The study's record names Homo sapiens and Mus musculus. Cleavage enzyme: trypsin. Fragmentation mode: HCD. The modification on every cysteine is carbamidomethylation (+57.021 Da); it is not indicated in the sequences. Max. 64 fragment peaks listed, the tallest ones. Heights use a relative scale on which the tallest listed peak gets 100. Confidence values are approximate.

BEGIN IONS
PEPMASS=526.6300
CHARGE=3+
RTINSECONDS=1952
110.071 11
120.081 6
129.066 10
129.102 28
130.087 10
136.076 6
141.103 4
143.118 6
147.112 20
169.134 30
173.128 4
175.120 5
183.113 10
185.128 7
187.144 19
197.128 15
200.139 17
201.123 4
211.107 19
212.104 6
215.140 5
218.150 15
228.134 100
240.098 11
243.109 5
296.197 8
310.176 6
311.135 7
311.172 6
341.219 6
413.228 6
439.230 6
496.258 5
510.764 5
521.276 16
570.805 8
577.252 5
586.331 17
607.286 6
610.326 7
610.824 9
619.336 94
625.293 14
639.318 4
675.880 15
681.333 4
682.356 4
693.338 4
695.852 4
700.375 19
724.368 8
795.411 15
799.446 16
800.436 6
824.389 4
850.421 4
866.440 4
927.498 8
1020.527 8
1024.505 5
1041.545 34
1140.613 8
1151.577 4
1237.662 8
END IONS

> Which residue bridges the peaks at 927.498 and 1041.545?
Gap of 114.047 observed, consistent with residue mass 114.043 for asparagine (N).

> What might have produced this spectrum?
LNIPVNQVNPRDAK (secure, 99%)

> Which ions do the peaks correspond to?
147.112: y1, 218.150: y2, 586.331: y5, 700.375: y6, 799.446: y7, 927.498: y8, 1041.545: y9, 521.276: y9++, 1140.613: y10, 570.805: y10++, 1237.662: y11, 619.336: y11++, 413.228: y11+++, 675.880: y12++, 228.134: b2, 341.219: b3, 129.102: y1-H2O, 130.087: y1-NH3, 201.123: y2-NH3, 610.326: y11-H2O++, 610.824: y11-NH3++, 211.107: b2-NH3, 200.139: a2, 169.134: int(PV-CO), 197.128: int(PV), 212.104: int(NP), 243.109: int(NQ), 311.172: int(PVN), 439.230: int(PVNQ)